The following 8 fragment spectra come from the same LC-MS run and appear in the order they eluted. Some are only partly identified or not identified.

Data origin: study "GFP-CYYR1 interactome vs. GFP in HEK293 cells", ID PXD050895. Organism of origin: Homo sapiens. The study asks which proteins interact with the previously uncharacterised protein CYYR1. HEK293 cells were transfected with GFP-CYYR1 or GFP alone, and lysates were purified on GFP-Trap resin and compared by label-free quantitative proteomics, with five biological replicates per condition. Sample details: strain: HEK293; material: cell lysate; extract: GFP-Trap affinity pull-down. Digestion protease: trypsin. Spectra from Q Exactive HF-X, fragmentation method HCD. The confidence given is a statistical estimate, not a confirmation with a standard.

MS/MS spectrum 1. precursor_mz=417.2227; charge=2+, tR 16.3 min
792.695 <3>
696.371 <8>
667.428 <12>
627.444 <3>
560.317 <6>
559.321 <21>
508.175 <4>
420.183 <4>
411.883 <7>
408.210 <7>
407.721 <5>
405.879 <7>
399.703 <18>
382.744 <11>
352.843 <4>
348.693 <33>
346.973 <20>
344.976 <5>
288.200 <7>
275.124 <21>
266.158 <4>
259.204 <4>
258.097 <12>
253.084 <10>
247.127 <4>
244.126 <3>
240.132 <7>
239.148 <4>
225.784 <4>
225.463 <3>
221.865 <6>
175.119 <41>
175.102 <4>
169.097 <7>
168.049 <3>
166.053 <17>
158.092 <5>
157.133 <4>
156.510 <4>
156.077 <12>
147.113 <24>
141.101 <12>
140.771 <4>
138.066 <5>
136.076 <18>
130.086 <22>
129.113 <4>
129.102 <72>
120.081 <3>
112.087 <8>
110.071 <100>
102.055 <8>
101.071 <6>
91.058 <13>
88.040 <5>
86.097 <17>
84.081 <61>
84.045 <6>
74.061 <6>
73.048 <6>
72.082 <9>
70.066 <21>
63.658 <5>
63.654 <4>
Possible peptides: unidentified

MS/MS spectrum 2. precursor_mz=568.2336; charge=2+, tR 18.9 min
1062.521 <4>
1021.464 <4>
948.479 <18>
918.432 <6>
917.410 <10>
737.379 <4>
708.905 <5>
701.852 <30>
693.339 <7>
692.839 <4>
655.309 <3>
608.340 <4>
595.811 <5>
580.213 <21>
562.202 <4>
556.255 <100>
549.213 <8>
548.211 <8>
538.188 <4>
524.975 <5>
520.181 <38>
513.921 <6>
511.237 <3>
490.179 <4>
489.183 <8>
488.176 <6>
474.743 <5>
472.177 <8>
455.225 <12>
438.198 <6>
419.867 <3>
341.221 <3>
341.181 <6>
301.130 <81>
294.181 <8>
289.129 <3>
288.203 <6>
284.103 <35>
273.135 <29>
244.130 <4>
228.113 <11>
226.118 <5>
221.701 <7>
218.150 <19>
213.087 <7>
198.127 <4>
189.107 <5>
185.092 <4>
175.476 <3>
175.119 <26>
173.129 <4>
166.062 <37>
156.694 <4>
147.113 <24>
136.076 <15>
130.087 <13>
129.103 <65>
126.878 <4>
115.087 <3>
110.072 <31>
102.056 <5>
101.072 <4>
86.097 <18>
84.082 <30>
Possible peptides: unidentified

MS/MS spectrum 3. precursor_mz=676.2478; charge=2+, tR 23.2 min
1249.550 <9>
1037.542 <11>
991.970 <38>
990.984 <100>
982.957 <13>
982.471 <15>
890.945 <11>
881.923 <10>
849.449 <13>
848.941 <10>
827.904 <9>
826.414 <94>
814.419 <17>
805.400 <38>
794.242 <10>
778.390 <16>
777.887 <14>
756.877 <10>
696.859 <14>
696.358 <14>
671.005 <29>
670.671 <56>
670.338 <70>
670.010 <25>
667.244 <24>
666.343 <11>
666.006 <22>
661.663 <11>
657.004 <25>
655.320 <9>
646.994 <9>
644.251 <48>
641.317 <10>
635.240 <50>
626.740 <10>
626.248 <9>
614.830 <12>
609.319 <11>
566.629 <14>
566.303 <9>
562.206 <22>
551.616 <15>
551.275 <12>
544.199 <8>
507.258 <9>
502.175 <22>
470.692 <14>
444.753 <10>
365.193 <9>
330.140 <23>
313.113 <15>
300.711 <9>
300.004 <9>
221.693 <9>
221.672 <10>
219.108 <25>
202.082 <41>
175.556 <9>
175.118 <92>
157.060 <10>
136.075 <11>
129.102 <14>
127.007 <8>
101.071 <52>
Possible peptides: unassigned

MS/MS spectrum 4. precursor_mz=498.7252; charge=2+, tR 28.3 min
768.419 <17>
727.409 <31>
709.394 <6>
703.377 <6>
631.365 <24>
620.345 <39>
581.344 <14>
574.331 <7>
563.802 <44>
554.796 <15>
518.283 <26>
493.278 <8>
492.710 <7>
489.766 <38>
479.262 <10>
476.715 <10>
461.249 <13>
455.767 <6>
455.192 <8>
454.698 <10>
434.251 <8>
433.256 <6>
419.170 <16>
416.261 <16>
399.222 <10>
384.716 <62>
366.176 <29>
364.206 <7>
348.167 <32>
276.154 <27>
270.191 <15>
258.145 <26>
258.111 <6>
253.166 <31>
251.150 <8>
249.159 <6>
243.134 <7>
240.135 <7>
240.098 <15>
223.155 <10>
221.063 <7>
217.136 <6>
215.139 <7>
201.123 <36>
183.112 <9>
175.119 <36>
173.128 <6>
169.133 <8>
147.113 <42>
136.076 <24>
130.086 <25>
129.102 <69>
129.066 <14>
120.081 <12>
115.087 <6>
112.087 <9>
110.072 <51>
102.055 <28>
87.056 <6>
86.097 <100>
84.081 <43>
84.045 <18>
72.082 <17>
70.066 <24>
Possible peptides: unassigned

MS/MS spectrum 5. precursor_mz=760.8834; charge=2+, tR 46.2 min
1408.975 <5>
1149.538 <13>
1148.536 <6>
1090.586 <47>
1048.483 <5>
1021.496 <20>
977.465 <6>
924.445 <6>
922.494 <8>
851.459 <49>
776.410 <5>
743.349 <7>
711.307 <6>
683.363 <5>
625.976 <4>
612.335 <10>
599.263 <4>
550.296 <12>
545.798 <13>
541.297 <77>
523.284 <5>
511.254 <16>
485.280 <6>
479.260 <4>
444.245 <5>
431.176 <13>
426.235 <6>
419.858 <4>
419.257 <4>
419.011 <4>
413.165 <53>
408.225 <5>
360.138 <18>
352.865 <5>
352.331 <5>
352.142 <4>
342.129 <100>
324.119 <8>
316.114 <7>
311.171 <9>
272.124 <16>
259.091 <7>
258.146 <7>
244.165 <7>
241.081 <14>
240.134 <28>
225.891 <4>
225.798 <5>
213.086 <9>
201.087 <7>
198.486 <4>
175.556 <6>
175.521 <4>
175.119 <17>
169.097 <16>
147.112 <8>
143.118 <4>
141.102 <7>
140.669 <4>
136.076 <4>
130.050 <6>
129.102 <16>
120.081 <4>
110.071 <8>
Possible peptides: {"(ac)-SETAPAAPAAAPPAEK": 0.99}
Fragment matches: 342.129 is b3-H2O, 541.297 is y5, 413.165 is b4-H2O, 851.459 is y9, 1090.586 is y12, 240.134 is internal APA, 360.138 is b3, 169.097 is internal AP, 129.102 is y1-H2O, 241.081 is b2-H2O, 545.798 is y12^2, 431.176 is b4, 612.335 is y6, 311.171 is internal APAA, 922.494 is y10, 147.112 is y1, 141.102 is internal AP-CO, 201.087 is internal AE, 258.146 is y2-H2O, 259.091 is b2, 426.235 is y9^2, 130.050 is b1, 408.225 is internal PAAPA, 444.245 is y4, 683.363 is y7, 523.284 is y5-H2O, 599.263 is b6, 479.260 is internal PAAPAA

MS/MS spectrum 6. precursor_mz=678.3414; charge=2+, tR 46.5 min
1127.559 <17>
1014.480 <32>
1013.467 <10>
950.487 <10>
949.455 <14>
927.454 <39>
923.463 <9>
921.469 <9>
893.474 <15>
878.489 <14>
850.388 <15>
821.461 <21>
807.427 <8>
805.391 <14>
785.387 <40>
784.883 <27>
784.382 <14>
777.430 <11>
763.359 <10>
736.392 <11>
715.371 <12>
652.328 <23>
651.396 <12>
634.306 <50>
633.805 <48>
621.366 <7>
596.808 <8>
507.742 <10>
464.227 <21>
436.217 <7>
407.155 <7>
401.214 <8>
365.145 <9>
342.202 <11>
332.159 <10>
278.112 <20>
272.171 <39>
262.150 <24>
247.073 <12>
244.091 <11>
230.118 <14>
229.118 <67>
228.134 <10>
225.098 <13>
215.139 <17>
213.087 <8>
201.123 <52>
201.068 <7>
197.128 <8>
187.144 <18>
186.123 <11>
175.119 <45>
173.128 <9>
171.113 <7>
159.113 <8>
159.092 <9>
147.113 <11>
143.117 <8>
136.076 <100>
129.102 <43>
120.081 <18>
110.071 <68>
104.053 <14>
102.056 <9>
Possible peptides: no confident match

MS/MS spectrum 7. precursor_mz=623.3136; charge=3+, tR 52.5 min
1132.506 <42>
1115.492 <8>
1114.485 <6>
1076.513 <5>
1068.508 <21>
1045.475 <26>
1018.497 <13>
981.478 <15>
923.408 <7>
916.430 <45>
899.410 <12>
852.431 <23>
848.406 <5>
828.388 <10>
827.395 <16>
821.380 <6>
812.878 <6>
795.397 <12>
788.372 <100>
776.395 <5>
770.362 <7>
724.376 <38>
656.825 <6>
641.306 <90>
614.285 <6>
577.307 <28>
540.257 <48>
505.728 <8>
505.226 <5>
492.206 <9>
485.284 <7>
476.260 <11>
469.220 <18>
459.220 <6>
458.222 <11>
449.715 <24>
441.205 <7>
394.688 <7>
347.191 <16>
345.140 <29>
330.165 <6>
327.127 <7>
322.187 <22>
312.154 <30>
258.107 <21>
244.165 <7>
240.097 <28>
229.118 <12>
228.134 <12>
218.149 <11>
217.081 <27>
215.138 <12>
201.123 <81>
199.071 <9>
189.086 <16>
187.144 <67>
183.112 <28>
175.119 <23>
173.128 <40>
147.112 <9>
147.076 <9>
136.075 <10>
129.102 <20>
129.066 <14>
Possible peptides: no reliable match

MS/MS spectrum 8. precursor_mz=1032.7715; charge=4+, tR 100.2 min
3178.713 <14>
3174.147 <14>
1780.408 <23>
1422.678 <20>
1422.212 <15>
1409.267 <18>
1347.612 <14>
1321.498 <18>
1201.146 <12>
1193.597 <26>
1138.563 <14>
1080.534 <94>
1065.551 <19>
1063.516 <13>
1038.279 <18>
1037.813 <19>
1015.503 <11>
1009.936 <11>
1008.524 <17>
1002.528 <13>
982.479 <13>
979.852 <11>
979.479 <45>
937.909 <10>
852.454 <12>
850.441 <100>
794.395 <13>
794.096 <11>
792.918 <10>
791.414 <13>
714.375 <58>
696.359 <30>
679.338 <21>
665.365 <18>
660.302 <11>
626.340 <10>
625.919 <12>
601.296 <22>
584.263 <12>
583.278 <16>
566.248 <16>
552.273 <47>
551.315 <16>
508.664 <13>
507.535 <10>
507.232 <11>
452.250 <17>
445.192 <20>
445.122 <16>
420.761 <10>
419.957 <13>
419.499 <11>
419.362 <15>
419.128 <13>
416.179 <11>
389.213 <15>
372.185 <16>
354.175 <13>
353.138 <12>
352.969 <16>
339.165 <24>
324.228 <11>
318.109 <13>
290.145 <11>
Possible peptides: unassigned